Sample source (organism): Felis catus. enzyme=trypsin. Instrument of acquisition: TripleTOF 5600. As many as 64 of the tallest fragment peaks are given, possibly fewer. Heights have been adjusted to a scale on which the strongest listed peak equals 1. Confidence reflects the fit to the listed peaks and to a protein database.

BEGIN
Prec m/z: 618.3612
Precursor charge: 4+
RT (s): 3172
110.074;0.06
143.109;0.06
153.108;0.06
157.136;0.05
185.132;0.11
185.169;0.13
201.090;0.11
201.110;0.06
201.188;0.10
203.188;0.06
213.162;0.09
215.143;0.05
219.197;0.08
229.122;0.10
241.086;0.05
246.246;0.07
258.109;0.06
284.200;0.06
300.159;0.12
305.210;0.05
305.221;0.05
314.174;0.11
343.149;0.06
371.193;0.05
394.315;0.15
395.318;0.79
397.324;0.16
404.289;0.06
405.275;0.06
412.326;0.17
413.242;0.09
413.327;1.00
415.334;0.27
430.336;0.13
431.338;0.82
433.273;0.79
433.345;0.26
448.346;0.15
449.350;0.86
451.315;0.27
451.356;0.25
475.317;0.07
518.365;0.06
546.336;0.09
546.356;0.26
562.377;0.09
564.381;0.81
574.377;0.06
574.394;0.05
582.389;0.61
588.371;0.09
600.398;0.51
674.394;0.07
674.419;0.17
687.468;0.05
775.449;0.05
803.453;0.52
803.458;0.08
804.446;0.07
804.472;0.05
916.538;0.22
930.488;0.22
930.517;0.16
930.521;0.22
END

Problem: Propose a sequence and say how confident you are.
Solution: (itraq8)-QIQELVEAIVLPMNHK(itraq8) [confident, 99%]

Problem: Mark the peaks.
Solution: {"433.273": "b1", "451.315": "y1", "546.356": "b2", "916.538": "b5", "674.419": "b3", "930.517": "y5", "588.371": "y2", "803.458": "b4", "110.074": "immonium H", "405.275": "a1", "518.365": "a2"}

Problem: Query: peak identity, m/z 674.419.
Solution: Ion: b3. m/z: 674.419. Corresponds to the first 3 residues (QIQ), charge 1+.

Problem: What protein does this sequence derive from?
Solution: AAA+ ATPase domain-containing protein (PSMC3, A0ABI7ZBW6), residues 194 to 209.

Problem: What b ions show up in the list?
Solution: b1, b2, b3, b4 and b5.

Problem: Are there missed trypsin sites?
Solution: None were missed.